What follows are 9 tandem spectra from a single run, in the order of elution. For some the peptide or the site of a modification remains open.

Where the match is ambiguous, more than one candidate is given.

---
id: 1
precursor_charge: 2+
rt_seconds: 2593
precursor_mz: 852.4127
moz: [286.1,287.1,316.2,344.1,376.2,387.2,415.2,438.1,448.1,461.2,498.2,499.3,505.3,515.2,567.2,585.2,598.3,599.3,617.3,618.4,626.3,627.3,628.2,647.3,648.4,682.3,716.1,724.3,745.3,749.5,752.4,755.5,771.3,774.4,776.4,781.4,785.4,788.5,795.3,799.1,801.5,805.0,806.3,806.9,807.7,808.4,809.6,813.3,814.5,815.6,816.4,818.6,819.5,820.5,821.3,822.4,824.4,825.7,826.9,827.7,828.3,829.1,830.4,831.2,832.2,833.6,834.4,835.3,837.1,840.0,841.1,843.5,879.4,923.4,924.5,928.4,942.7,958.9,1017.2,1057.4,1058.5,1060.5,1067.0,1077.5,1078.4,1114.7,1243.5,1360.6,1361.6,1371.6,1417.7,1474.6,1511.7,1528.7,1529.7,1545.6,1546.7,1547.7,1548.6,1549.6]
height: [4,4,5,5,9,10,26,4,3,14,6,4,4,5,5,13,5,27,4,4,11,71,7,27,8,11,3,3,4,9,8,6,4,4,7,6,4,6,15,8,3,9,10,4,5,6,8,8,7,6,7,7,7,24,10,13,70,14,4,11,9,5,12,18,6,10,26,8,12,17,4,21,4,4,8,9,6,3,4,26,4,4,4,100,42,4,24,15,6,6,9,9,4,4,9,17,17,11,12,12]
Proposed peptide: [TMT6plex]-GGPGQ[Deamidated]PGFEGEQGTR
How sure: good
Calculated mass: 1702.8114 Da; Error: -0.3 ppm; Backbone bonds with an ion: 12 of 14; Precursor neutral mass: 1702.811 Da; Residues the ladder does not order: P3-G4, G13-T14
Interpreted peaks:
287.1,b1
344.1,b2
461.2,y4
498.2,b4
599.3,a5
627.3,b5
628.2,b5 M+1
647.3,y6
648.4,y6 M+1
724.3,b6
776.4,y7
781.4,b7
843.5,precursor-H2O++
923.4,y8
928.4,b8
1057.4,b9
1058.5,b9 M+1
1060.5,y10-NH3
1077.5,y10
1078.4,y10 M+1
1114.7,b10
1243.5,b11
1360.6,y13
1361.6,y13 M+1
1371.6,b12
1417.7,y14
1511.7,b14-H2O
1529.7,b14

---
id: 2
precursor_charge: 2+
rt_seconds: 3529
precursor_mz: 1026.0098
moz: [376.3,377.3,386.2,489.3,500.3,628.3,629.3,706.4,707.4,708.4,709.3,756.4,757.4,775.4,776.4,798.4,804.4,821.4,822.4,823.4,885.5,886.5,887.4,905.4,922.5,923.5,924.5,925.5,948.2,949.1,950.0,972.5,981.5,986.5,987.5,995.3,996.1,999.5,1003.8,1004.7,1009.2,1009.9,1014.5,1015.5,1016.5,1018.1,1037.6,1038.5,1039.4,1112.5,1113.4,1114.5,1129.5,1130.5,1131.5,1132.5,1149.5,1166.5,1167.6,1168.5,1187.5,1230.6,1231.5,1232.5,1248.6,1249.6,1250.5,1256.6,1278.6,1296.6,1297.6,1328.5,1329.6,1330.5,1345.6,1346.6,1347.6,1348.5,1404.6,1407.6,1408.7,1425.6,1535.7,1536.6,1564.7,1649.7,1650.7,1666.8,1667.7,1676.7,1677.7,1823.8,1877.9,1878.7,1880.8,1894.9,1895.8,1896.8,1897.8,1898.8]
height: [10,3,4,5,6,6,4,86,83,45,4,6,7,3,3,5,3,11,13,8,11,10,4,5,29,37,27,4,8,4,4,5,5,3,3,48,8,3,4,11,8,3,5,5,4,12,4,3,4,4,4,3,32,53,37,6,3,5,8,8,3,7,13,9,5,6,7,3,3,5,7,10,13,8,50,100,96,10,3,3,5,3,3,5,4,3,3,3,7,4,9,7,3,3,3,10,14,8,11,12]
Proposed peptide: [TMT6plex]-GVNQQEEDTN[Deamidated]GC[Carbamidomethyl]LK[TMT6plex]
How sure: firm
Calculated mass: 2050.0043 Da; Error: +0.4 ppm; Backbone bonds with an ion: 11 of 13; Precursor neutral mass: 2050.005 Da; Residues the ladder does not order: G1-V2, G11-C12
Interpreted peaks:
376.3,y1
377.3,y1 M+1
386.2,b2
489.3,y2
500.3,b3
628.3,b4
706.4,y4
756.4,b5
776.4,y11++
804.4,y5-NH3
821.4,y5
885.5,b6
905.4,y6-NH3
922.5,y6
986.5,a7
1014.5,b7
1037.6,y7
1038.5,y7 M+1
1112.5,b8-NH3
1129.5,b8
1149.5,y8-NH3
1166.5,y8
1230.6,b9
1278.6,y9-NH3
1328.5,b10-NH3
1345.6,b10

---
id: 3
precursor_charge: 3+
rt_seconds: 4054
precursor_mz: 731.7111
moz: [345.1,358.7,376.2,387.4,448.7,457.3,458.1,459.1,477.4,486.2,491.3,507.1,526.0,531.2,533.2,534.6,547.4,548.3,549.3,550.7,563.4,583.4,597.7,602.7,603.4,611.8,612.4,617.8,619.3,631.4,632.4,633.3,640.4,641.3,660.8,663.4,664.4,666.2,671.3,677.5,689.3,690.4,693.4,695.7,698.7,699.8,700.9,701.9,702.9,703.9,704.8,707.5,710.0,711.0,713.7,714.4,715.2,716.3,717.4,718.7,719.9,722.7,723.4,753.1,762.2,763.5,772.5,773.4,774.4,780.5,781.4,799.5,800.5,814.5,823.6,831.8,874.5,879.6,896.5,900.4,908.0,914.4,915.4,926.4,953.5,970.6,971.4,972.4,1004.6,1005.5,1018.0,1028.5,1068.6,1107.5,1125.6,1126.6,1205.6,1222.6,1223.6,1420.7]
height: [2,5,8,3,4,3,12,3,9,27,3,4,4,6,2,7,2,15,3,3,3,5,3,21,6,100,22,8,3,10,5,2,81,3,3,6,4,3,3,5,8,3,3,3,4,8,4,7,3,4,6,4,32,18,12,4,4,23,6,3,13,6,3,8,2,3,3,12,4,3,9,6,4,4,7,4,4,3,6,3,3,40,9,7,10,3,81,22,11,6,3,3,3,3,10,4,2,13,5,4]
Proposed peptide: [TMT6plex]-N[Deamidated]GETGPQGPPGPTGPAGDK[TMT6plex]
How sure: good
Calculated mass: 2192.1115 Da; Error: -0.0 ppm; Backbone bonds with an ion: 13 of 18; Precursor neutral mass: 2192.111 Da; Residues the ladder does not order: G2-T4, P6-Q7, G8-P9, G11-P12
Interpreted peaks:
345.1,b1
376.2,y1
486.2,y8++ or b8++
491.3,y2
548.3,y3
549.3,y3 M+1
563.4,y10++
602.7,b11-H2O++ or y11-H2O++
611.8,y11++ or b11++
619.3,y4
631.4,y12-H2O++
640.4,y12++
671.3,b5-H2O
689.3,b5
690.4,b5 M+1
716.3,y5
717.4,y5 M+1
773.4,y6
774.4,y6 M+1
781.4,y15++
874.5,y7
914.4,b7
915.4,b7 M+1
953.5,b8-H2O or y8-H2O
971.4,b8 or y8
1028.5,y9
1068.6,b9
1125.6,y10
1126.6,y10 M+1
1222.6,y11 or b11
1420.7,b13

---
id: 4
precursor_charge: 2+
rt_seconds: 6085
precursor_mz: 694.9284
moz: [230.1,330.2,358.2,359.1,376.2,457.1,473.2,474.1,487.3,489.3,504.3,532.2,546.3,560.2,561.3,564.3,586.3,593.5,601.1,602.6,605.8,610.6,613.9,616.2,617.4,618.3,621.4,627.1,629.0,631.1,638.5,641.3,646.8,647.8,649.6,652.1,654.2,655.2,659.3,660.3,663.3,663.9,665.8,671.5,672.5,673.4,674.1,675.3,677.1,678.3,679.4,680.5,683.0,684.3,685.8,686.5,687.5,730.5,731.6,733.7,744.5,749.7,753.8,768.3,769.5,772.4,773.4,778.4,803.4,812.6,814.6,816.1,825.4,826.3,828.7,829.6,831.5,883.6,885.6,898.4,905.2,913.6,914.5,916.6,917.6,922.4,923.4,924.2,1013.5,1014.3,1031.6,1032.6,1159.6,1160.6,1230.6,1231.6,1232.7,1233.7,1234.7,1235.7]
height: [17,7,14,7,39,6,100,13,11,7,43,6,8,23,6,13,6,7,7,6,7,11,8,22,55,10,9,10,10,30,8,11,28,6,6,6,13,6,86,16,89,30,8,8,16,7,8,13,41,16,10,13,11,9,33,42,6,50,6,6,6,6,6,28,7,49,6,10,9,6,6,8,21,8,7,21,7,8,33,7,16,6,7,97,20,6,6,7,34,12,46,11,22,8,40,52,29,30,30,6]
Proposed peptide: [TMT6plex]-QN[Deamidated]SVLLQK[TMT6plex]
How sure: firm
Calculated mass: 1387.8441 Da; Error: -1.3 ppm; Backbone bonds with an ion: 7 of 7; Precursor neutral mass: 1387.842 Da; Residues the ladder does not order: none
Interpreted peaks:
330.2,a1
358.2,b1
376.2,y1
473.2,b2
474.1,b2 M+1
487.3,y2-NH3
504.3,y2
532.2,a3
560.2,b3
561.3,b3 M+1
617.4,y3
618.3,y3 M+1
641.3,b4-H2O
659.3,b4
660.3,b4 M+1
685.8,precursor-H2O++
730.5,y4
731.6,y4 M+1
772.4,b5
773.4,b5 M+1
812.6,y5-NH3
829.6,y5
885.6,b6
916.6,y6
917.6,y6 M+1
1013.5,b7
1014.3,b7 M+1
1031.6,y7
1032.6,y7 M+1

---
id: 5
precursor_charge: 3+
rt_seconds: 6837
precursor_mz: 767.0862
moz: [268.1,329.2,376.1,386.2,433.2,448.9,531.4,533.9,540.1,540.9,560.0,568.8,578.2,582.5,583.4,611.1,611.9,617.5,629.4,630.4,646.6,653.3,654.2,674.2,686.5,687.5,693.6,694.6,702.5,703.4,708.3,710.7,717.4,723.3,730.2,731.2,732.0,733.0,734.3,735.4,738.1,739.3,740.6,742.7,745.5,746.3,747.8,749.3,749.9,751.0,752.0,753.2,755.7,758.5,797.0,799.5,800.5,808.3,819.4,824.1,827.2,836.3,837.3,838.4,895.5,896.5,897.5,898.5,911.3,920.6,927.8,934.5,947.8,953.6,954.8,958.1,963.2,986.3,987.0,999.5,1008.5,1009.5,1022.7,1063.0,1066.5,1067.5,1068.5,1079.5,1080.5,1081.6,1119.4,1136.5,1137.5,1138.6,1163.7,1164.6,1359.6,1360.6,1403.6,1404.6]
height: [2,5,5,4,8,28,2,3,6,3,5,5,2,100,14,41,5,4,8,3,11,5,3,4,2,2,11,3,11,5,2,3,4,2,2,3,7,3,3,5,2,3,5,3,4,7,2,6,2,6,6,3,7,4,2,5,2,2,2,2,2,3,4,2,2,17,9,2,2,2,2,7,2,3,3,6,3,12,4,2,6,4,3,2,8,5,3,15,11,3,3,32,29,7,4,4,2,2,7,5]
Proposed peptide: [TMT6plex]-VGPP[Oxidation]GPSGNAGPP[Oxidation]GPP[Oxidation]GPVGK[TMT6plex]
How sure: fair
Precursor neutral mass: 2298.237 Da
Interpreted peaks:
329.2,b1
386.2,b2
433.2,y2
448.9,y7++
582.5,y10++
611.1,y11++
629.4,y4
630.4,y4 M+1
646.6,y12++
653.3,b5
686.5,y5
702.5,b14++
732.0,y14++
799.5,y6
800.5,y6 M+1
819.4,b7-H2O
824.1,y16++
837.3,b7
838.4,b7 M+1
896.5,y7
897.5,y7 M+1
986.3,y20++
1008.5,b9
1009.5,b9 M+1
1066.5,y9
1067.5,y9 M+1
1079.5,b10
1080.5,b10 M+1
1136.5,b11
1163.7,y10
1403.6,b14
1404.6,b14 M+1

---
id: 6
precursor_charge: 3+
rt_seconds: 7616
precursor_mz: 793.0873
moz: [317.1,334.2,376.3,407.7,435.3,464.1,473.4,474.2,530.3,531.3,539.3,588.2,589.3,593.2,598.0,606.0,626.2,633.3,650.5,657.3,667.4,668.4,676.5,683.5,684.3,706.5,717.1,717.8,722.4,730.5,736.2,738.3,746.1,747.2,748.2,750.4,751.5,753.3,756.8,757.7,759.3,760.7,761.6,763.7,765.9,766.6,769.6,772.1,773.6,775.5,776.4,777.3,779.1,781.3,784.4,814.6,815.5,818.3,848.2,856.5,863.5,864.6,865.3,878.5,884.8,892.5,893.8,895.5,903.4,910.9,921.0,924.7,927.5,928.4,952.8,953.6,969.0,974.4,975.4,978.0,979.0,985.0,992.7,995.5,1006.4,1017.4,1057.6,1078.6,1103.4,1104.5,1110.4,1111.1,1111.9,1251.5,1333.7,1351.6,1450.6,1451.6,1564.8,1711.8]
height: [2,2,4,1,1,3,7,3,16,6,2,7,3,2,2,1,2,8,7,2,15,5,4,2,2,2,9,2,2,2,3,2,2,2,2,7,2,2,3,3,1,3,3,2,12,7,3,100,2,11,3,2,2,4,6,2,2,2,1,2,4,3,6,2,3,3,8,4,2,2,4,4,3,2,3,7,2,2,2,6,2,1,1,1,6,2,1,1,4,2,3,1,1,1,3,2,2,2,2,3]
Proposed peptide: [TMT6plex]-TGAEPTTSEFTVLM[Oxidation]HGPK[TMT6plex]
How sure: firm
Calculated mass: 2376.2401 Da; Error: -0.0 ppm; Backbone bonds with an ion: 8 of 17; Precursor neutral mass: 2376.240 Da; Residues the ladder does not order: T1-E4, P5-T7, S8-E9, F10-V12, L13-M14
Interpreted peaks:
376.3,y1
473.4,y2
474.2,y2 M+1
530.3,y3
531.3,y3 M+1
588.2,b4
589.3,b4 M+1
667.4,y4
668.4,y4 M+1
717.1,b12-H2O++
746.1,y11++
895.5,y14++
927.5,y6
928.4,y6 M+1
952.8,b16++
1103.4,b9
1104.5,b9 M+1
1333.7,b11-H2O
1450.6,b12
1451.6,b12 M+1

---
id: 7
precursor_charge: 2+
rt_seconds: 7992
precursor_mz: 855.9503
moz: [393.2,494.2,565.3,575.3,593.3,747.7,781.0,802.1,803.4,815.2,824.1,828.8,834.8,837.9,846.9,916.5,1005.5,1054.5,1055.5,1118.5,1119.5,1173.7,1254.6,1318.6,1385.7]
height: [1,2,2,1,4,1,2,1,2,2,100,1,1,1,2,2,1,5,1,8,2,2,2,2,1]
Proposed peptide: [TMT6plex]-YTVPLIQEM[Oxidation]ESR
How sure: good
Calculated mass: 1709.8861 Da; Error: -0.0 ppm; Backbone bonds with an ion: 5 of 11; Precursor neutral mass: 1709.886 Da; Residues the ladder does not order: P4-L5, Q7-R12
Interpreted peaks:
393.2,b1
494.2,b2
565.3,a3
575.3,b3-H2O
593.3,b3
803.4,b5
916.5,b6
1118.5,y9
1119.5,y9 M+1
1318.6,y11

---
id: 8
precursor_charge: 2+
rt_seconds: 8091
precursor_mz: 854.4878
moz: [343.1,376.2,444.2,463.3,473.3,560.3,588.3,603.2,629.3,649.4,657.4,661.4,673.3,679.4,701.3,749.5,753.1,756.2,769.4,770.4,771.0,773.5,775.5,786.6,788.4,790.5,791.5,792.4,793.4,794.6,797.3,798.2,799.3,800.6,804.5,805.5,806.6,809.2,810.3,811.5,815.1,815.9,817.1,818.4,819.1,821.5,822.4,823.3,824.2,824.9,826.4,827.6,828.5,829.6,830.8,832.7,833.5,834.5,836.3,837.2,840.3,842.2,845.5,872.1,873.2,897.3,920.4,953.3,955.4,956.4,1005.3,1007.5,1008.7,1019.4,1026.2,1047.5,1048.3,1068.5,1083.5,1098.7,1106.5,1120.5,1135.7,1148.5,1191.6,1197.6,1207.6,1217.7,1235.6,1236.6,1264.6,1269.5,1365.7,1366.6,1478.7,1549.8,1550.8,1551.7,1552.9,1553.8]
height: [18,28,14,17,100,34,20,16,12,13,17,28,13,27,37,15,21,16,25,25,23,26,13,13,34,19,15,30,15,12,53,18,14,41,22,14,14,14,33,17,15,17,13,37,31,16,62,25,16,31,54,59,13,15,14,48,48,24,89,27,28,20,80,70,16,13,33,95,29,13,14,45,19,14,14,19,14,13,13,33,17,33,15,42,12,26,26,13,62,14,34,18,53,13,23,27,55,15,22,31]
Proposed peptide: [TMT6plex]-LTGSLSGW[Oxidation]TSPK[TMT6plex]
How sure: fair
Precursor neutral mass: 1706.961 Da
Interpreted peaks:
343.1,b1
376.2,y1
444.2,b2
473.3,y2 or a3
560.3,y3
588.3,b4
661.4,y4
673.3,a5
701.3,b5
770.4,b6-H2O
788.4,b6
920.4,y6
1007.5,y7
1047.5,b8
1048.3,b8 M+1
1120.5,y8
1148.5,b9
1207.6,y9
1217.7,b10-H2O
1235.6,b10
1236.6,b10 M+1
1264.6,y10
1365.7,y11
1366.6,y11 M+1

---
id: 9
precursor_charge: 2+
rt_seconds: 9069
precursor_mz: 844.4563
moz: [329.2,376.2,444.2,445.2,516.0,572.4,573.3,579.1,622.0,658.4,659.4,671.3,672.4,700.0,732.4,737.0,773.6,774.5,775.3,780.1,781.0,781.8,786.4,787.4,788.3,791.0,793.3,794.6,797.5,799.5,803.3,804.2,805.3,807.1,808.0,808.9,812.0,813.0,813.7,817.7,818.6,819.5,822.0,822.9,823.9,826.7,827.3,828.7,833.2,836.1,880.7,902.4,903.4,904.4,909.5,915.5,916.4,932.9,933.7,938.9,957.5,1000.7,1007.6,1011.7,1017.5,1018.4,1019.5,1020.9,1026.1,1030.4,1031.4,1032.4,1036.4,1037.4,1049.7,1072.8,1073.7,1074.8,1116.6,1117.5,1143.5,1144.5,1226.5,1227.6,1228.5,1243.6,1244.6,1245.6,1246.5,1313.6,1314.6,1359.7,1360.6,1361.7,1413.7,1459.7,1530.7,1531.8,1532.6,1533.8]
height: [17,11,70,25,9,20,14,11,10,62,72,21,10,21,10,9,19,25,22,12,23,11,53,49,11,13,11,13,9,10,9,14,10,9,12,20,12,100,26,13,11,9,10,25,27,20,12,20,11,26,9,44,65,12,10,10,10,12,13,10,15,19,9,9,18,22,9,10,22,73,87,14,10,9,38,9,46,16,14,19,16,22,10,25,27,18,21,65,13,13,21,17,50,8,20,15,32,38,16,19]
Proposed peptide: [TMT6plex]-VDQVDEDIVAVTR
How sure: firm
Calculated mass: 1686.8991 Da; Error: -0.6 ppm; Backbone bonds with an ion: 9 of 12; Precursor neutral mass: 1686.898 Da; Residues the ladder does not order: V9-A10, V11-R13
Interpreted peaks:
329.2,b1
444.2,b2
445.2,b2 M+1
572.4,b3
658.4,y6
671.3,b4
672.4,b4 M+1
786.4,b5
902.4,y8
915.5,b6
1017.5,y9
1030.4,b7
1116.6,y10
1143.5,b8
1227.6,y11-NH3
1244.6,y11
1313.6,b10
1359.7,y12

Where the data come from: Sample source (organism): Mus musculus. Digestion: trypsin. Mass spectrometer: Orbitrap Fusion Lumos. Fragmentation method: CID. The fragment scans are low resolution (about ±0.5 m/z).